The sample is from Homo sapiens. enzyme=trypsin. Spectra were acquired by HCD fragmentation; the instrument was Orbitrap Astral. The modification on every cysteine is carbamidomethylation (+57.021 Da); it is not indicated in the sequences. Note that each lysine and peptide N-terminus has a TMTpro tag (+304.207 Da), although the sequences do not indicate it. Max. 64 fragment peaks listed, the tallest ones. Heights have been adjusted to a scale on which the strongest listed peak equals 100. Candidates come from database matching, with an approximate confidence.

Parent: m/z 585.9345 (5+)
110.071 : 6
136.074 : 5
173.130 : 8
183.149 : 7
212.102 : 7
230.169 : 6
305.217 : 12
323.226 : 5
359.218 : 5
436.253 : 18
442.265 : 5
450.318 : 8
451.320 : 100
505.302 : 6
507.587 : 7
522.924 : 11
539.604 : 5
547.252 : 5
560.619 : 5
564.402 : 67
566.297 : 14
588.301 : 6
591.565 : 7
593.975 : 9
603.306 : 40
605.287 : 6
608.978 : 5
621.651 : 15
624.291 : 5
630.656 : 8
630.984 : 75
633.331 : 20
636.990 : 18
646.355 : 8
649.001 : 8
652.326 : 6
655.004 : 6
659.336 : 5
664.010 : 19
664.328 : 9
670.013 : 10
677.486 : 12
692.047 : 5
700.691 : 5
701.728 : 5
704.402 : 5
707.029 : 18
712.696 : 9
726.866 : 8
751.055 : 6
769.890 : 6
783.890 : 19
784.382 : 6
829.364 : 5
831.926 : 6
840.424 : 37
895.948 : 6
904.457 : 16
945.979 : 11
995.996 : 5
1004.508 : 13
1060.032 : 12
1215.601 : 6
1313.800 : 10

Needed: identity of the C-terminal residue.
That is lysine (K).

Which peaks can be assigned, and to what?
y1 +K (451.32) | y2 +I (564.40) | y3 +L (677.49) | b1 +M (436.25) | b11²⁺ (726.87) | b12²⁺ +N (783.89) | b12³⁺ (522.92) | b13²⁺ +L (840.42) | b13³⁺ (560.62) | b14²⁺ +Q (904.46) | b14³⁺ (603.31) | b15³⁺ +T (636.99) | b16²⁺ +V (1004.51) | b16³⁺ (670.01) | b17³⁺ +Q (712.70) | b13-NH3²⁺ (831.93) | b14-NH3²⁺ (895.95) | b15-H2O²⁺ (945.98) | b16-NH3²⁺ (996.00) | b17-NH3²⁺ (1060.03) | int. LQTV (442.27) | imm. H (110.07)

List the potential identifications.
MPLATSTDHGHNLQTVQLLIK
How sure: almost certain

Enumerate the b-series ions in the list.
b1, b11, b12, b13, b14, b15, b16 and b17.

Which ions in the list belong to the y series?
y1, y2 and y3.